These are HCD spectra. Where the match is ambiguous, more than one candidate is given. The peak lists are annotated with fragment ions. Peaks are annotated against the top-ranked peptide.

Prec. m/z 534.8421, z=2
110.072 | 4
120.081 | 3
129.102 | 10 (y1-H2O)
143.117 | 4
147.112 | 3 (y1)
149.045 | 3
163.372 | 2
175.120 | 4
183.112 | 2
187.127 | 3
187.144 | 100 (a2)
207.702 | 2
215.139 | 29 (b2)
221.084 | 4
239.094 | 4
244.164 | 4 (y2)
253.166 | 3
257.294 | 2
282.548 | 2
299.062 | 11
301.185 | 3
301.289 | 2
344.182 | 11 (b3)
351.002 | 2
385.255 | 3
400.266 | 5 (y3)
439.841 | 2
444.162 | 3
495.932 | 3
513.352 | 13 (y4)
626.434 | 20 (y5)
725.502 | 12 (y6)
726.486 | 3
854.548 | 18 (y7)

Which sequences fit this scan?
TLEVILRPK
Probability correct: 99%

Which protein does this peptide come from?
Exosome complex component RRP46 (EXOSC5, Q9NQT4), residues 75 to 83.

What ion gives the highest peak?
m/z 187.144 corresponds to a2, i.e. the first 2 residues (TL), charge 1+, minus CO.

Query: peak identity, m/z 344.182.
m/z 344.182 is due to b3, that is, the first 3 residues (TLE), charge 1+.